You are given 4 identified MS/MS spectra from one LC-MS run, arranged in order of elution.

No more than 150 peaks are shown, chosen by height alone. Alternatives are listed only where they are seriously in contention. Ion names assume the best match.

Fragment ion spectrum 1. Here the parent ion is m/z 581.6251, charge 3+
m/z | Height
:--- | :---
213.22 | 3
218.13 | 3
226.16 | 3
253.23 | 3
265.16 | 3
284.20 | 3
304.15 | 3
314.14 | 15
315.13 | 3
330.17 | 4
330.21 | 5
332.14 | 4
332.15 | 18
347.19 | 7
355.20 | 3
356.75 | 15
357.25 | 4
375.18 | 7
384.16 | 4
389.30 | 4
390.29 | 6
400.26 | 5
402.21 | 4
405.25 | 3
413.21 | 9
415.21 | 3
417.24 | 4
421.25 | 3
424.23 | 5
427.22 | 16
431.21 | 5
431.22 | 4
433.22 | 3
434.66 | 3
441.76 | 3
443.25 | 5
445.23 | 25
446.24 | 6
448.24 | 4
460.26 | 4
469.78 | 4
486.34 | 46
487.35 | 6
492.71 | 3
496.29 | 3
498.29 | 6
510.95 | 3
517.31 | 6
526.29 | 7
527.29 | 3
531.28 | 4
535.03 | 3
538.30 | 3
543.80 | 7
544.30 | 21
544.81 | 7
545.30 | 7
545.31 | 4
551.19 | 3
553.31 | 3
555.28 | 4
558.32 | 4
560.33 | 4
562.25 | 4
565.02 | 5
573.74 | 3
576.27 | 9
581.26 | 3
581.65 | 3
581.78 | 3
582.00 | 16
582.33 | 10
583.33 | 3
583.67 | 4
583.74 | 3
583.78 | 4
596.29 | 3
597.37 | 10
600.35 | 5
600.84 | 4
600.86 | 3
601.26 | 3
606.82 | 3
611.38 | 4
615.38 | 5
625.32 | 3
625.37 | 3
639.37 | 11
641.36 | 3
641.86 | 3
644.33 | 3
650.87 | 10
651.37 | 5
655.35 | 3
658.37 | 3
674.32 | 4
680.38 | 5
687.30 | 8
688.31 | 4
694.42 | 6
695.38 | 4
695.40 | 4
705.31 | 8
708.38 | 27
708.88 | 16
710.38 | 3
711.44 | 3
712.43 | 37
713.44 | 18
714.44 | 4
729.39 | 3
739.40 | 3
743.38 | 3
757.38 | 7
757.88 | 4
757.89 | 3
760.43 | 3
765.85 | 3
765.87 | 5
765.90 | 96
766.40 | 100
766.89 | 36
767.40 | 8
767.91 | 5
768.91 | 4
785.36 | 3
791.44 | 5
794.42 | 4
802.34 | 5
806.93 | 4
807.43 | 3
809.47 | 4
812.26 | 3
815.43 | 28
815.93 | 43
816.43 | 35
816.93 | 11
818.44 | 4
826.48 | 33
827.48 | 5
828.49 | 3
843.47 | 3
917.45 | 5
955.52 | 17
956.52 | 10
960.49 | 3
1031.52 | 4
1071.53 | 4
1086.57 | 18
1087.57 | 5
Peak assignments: 389.30 -> y3 +NKK; 486.34 -> y4 +P; 615.38 -> y5 +E; 712.43 -> y6 +P; 356.75 -> y6(2+); 826.48 -> y7 +N; 955.52 -> y8 +E; 1086.57 -> y9 +M; 650.87 -> y11(2+) +TI; 708.38 -> y12(2+) +D; 765.90 -> y13(2+) +D; 815.43 -> y14(2+) +V; 213.22 -> b2 +IV; 443.25 -> b4 +DD; 544.30 -> b5 +T; 917.45 -> b8 +IME; 1031.52 -> b9 +N; 597.37 -> y5-H2O; 639.37 -> b6-H2O; 487.35 -> y4 isotope; 713.44 -> y6 isotope; 827.48 -> y7 isotope; 956.52 -> y8 isotope; 1087.57 -> y9 isotope
Proposed peptide: IVDDTIMENPEPNKK
Posterior probability: 99%
Close rivals: nothing close
Precursor error: -1.2 ppm | Share of listed intensity explained: 35% | Protein match: Cohesin subunit SCC3 (IRR1, P40541) | Position in protein: 1058-1072 | Species: Saccharomyces cerevisiae | Order taken from the database: N13-K15

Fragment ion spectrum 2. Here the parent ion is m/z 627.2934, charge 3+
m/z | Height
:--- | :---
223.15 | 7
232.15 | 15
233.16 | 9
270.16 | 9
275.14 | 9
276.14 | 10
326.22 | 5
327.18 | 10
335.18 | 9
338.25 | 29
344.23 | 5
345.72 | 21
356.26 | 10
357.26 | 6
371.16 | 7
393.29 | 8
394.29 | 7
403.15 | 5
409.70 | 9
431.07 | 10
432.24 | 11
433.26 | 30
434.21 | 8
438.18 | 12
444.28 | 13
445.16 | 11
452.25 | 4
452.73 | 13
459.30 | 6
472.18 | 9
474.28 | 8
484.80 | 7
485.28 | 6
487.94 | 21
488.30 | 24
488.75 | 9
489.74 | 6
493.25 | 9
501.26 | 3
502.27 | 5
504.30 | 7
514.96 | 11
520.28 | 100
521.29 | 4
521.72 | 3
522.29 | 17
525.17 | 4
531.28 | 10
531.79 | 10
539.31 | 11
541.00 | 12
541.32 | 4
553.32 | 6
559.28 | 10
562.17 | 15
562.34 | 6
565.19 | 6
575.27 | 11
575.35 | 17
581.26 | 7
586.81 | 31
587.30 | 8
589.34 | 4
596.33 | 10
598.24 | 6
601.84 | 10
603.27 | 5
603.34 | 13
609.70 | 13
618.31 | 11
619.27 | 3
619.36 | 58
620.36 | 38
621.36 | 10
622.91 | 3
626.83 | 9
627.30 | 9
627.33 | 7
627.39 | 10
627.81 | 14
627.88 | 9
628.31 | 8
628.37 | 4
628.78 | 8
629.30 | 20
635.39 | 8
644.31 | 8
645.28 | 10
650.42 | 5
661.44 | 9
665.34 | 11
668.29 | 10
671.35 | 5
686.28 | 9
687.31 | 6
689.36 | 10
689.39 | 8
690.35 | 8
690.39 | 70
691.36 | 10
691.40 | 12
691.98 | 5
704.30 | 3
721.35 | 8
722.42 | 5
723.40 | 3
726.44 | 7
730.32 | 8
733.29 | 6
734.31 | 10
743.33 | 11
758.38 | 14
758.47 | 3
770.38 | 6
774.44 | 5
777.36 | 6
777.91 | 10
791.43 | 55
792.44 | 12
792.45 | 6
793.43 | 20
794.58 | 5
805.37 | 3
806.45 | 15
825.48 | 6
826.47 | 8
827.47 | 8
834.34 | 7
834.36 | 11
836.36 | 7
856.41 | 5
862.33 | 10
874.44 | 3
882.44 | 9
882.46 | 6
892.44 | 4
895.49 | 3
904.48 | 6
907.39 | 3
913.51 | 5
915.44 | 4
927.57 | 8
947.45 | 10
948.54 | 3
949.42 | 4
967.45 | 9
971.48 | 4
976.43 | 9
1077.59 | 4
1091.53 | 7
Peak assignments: 433.26 -> y4; 520.28 -> y5 +S; 619.36 -> y6 +V; 690.39 -> y7 +A; 791.43 -> y8 +T; 904.48 -> y9 +I; 452.73 -> y9(2+); 356.26 -> b3 +ELL; 689.36 -> b6 +MSD; 976.43 -> b9 +DGD; 774.44 -> y8-NH3; 338.25 -> b3-H2O; 671.35 -> b6-H2O; 586.81 -> b11-H2O(2+); 434.21 -> y4 isotope; 521.29 -> y5 isotope; 691.36 -> y7 isotope; 792.44 -> y8 isotope
Proposed peptide: ELLMSDDGDITAVSSGNR
Posterior probability: 99%
Close rivals: nothing close
Precursor error: -2.4 ppm | Share of listed intensity explained: 29% | Protein match: NADPH--cytochrome P450 reductase (NCP1, P16603) | Position in protein: 31-48 | Species: Saccharomyces cerevisiae | Order taken from the database: E1-L3, M4-D6, D7-D9, S15-R18

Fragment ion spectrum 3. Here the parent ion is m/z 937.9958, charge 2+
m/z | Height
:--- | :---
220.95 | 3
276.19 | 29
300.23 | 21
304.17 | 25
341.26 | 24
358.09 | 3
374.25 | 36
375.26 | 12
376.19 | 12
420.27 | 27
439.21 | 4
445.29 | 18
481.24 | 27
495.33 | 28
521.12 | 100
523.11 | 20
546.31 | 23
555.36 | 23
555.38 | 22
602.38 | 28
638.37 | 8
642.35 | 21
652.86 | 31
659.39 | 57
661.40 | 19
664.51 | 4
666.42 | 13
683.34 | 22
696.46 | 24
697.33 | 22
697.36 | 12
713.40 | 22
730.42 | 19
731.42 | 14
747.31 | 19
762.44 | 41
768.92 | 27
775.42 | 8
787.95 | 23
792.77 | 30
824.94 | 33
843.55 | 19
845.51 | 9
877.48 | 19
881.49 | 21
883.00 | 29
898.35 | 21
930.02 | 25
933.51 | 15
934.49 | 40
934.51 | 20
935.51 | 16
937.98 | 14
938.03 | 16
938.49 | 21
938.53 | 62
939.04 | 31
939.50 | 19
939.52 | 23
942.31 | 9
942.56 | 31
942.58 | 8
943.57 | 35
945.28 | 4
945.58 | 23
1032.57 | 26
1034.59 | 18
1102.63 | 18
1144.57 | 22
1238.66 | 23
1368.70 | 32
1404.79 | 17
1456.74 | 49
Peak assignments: 775.42 -> y7; 933.51 -> y9 +GT; 1032.57 -> y10 +V; 824.94 -> y16(2+); 881.49 -> y17(2+) +I; 374.25 -> b3 +IIM(+15.99); 659.39 -> b6 +VGE; 730.42 -> b7 +A; 843.55 -> b8 +L; 942.56 -> b9 +V; 555.36 -> y5-H2O; 664.51 -> y13-H2O(2+); 445.29 -> a4; 642.35 -> y6-H2O or b6-NH3; 375.26 -> b3 isotope
Proposed peptide: IIM(+15.99)VGEALVGTDSVQQAK
Posterior probability: 90%
Close rivals: nothing close
Precursor error: -2.6 ppm | Share of listed intensity explained: 20% | Protein match: Signal recognition particle receptor subunit alpha homolog (SRP101, P32916) | Position in protein: 537-554 | Species: Saccharomyces cerevisiae | Order taken from the database: V4-E6, G10-T11, D12-K18

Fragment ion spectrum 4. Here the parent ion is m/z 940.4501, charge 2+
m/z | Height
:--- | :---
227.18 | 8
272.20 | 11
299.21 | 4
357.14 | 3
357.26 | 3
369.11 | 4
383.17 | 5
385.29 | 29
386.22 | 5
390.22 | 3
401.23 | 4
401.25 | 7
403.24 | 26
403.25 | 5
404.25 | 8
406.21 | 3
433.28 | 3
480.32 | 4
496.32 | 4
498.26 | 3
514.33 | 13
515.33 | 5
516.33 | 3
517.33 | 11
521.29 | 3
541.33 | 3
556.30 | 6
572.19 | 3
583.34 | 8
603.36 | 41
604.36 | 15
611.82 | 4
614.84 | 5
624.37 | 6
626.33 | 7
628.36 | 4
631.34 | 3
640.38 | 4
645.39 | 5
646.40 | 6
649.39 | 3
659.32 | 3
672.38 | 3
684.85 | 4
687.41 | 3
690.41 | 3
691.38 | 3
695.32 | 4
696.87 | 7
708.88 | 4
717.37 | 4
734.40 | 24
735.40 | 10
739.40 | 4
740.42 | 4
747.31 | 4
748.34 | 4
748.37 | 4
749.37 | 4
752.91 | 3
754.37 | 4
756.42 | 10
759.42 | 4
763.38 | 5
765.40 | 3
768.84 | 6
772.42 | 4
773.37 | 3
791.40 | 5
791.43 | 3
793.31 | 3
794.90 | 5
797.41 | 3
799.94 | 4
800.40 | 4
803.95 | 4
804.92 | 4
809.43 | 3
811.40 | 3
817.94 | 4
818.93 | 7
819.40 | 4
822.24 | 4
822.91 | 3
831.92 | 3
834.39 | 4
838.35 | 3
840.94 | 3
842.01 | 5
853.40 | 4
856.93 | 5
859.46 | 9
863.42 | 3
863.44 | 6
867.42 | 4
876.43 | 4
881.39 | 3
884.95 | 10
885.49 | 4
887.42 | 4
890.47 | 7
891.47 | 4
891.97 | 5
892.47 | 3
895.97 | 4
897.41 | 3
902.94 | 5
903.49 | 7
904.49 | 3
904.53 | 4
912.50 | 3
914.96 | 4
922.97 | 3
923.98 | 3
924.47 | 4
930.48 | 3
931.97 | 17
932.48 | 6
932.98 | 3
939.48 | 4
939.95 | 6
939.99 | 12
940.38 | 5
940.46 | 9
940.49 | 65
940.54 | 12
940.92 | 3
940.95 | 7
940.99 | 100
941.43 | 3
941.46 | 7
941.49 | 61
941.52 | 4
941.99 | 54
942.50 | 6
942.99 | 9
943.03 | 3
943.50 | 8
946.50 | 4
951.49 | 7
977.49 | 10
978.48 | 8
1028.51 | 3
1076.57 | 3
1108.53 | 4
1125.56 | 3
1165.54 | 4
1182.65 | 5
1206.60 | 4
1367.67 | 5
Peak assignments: 403.24 -> y3 +NNR; 516.33 -> y4 +L; 603.36 -> y5 +S; 734.40 -> y6 +M; 863.44 -> y7 +E; 977.49 -> y8 +N; 272.20 -> b3 +ISA; 385.29 -> b4 +L; 514.33 -> b5 +E; 628.36 -> b6 +N; 756.42 -> b7 +Q; 903.49 -> b8 +F; 717.37 -> y6-NH3; 496.32 -> b5-H2O; 739.40 -> b7-NH3; 885.49 -> b8-H2O; 357.26 -> a4; 515.33 -> b5 isotope; 604.36 -> y5 isotope; 735.40 -> y6 isotope; 904.49 -> b8 isotope; 978.48 -> y8 isotope
Proposed peptide: ISALENQFNEMSLNNR
Posterior probability: 99%
Close rivals: nothing close
Precursor error: -2.0 ppm | Share of listed intensity explained: 22% | Protein match: Uncharacterized protein YEL043W (YEL043W, P32618) | Position in protein: 460-475 | Species: Saccharomyces cerevisiae | Order taken from the database: I1-A3, N14-R16

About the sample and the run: Taxonomy: Saccharomyces cerevisiae. Conditions of this sample: strain: BY4741; material: isolated vacuoles; genotype: vps35 deletion; time: stationary phase. Digest: trypsin. Fragments were measured at unit resolution, so match them within 0.5 m/z.